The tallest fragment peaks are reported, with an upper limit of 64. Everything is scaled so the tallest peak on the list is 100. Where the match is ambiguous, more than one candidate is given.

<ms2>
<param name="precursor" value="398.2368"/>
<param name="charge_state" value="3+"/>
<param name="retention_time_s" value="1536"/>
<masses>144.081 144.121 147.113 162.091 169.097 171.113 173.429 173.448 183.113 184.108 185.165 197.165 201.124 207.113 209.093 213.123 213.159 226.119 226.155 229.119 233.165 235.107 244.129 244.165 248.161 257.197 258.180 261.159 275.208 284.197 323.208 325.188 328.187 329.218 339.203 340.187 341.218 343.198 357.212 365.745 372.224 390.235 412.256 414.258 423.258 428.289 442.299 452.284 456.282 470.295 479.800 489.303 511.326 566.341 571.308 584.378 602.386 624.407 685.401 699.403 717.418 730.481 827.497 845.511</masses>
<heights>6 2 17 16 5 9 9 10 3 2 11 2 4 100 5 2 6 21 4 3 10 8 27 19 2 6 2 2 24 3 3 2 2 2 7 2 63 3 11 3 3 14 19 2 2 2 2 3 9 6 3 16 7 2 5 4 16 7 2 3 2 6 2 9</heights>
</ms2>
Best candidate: SFIDKIVDKK
Probability: 99%
Error: +1.9 ppm | Matched intensity: 46% | Backbone bonds with an ion: 8 of 9 | Residues the ladder does not order: S1-F2
Peaks accounted for: {"y1": 147.113, "a2": 207.113, "b2": 235.107, "y2-H2O": 257.197, "y2-NH3": 258.180, "y2": 275.208, "int IVD": 328.187, "int VDK": 343.198, "int IDK": 357.212, "y6 2+": 365.745, "y3-H2O": 372.224, "y3": 390.235, "y7 2+": 423.258, "int DKIV": 456.282, "int IDKI": 470.295, "y8 2+": 479.800, "y4": 489.303, "y5-H2O": 584.378, "y5": 602.386, "y6": 730.481, "y7-H2O": 827.497, "y7": 845.511}
Probable co-eluting peptide: GLIVAPPK (2+), giving b2 171.113, y2 244.165, b3 284.197, y3 341.218, y4 412.256, y5 511.326, y6 624.407

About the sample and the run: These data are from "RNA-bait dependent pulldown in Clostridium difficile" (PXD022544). The sample is from Clostridioides difficile 630. The peptides come from proteins digested with trypsin. Instrument: Orbitrap Fusion (fragmentation by HCD).